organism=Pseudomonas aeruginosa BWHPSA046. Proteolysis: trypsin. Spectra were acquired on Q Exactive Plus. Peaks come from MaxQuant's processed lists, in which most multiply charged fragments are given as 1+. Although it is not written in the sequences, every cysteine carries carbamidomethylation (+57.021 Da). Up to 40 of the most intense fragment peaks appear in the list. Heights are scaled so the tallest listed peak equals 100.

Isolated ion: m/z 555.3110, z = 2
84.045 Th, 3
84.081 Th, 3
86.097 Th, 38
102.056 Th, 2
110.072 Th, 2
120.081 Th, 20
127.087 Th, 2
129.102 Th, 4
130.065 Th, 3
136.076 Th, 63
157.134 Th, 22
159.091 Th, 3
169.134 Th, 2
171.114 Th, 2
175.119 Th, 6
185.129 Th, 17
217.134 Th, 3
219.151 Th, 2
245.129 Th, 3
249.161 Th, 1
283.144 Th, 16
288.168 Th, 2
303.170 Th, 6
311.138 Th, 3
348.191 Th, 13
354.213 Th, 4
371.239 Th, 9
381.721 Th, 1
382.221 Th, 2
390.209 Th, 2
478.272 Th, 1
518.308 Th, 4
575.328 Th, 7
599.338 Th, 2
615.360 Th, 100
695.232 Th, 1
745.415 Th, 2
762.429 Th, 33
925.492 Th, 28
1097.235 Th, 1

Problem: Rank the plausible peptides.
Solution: ALYFPFPVR (0.99)

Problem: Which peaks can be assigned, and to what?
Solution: y5 at 615.360, Imm-Y at 136.076, Imm-L/I at 86.097, y6 at 762.429, y7 at 925.492, a2 at 157.134, Imm-F at 120.081, b2 at 185.129, int YF-28 at 283.144, b3 at 348.191, y3 at 371.239, y1 at 175.119, y3-17 at 354.213, y4 at 518.308, int FP at 245.129, int YF at 311.138, int FP-28 at 217.134, y6^2+ at 381.721

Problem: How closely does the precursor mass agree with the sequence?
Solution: Calc. m/z 555.3108, error +0.4 ppm.